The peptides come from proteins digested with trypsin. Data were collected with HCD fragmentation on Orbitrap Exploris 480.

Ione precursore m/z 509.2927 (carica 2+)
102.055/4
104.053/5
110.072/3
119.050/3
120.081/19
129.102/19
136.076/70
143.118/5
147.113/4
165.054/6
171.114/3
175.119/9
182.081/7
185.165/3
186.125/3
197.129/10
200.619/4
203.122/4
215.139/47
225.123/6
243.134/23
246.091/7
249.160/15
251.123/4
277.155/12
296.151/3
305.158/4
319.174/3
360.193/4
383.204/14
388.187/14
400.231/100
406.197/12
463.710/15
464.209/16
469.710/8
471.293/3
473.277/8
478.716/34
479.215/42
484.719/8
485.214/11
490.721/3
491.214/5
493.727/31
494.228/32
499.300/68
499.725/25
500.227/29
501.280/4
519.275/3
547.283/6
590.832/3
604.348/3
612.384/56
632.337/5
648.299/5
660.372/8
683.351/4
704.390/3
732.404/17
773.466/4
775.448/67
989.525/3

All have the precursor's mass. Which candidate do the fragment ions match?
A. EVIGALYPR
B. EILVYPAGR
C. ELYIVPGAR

C, namely ELYIVPGAR. How many b and y ions match? 1 for A, 5 for B and 8 for C.

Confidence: high, 99%
Annotated peaks: a1 102.06; Imm-Y 136.08; y1 175.12; internal-VP 197.13; y4 2+ 200.62; a2 215.14; b2-H2O 225.12; b2 243.13; internal-LY-CO 249.16; internal-LY 277.16; y4-NH3 383.20; b3-H2O 388.19; y4 400.23; b3 406.20; internal-YIVP 473.28; y5 499.30; y6 612.38; y7 775.45